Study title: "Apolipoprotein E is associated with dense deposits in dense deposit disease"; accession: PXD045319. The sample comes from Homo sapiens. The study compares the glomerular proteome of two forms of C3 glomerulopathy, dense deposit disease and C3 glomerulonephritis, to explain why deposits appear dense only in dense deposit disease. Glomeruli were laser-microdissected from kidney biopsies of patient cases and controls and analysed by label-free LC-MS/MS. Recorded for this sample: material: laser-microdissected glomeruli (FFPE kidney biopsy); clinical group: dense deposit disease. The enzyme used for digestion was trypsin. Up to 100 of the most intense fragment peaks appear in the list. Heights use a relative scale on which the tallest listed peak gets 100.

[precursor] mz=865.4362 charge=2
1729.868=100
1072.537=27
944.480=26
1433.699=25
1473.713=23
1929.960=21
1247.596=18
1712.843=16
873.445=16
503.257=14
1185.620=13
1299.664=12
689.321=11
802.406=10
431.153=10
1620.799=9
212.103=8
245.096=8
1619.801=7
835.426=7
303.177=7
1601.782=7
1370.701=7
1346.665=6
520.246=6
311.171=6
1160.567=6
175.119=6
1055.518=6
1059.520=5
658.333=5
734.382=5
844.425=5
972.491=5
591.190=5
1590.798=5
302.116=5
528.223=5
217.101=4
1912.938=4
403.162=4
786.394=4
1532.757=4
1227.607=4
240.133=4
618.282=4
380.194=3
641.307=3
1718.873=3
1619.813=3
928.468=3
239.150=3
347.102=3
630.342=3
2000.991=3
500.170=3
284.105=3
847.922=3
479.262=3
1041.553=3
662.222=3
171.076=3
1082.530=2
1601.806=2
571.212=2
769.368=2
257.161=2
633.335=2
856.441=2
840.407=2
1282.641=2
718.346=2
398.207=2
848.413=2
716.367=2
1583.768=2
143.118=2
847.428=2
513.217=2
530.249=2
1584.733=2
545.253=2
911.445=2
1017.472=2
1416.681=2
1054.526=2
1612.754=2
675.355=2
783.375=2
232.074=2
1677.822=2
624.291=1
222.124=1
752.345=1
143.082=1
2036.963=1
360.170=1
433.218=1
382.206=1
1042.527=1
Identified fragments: 175.119 y1+, 239.150 b2-H2O+, 240.133 b2-NH3+, 257.161 b2+, 303.177 y2+, 360.170 b3+, 503.257 y4+, 528.223 b5-NH3+, 545.253 b5+, 618.282 y5+, 630.342 a6+, 641.307 b6-NH3+, 658.333 b6+, 689.321 y6+, 769.368 b7-NH3+, 786.394 b7+, 802.406 y7+, 840.407 b8-NH3+, 873.445 y8+, 911.445 b9-NH3+, 928.468 b9+, 944.480 y9+, 1041.553 b10+, 1054.526 y10-H2O+, 1055.518 y10-NH3+, 1072.537 y10+, 1185.620 y11+, 1227.607 b12+, 1282.641 y12-NH3+, 1299.664 y12+, 1370.701 y13+, 1473.713 y14+, 1583.768 y15-H2O+, 1584.733 y15-NH3+, 1601.782 y15+, 1729.868 precursor+
First choice: KQCANLQAAIADAEQR
Estimated confidence: high
Could also be: n/a
Modified residues: none | Chemical formula: C70H120N24O25S | Calculated mass: 1728.8577 Da | Error: +0.1 ppm | Explained intensity: 55% | Residues whose order the peaks leave open: A13-E14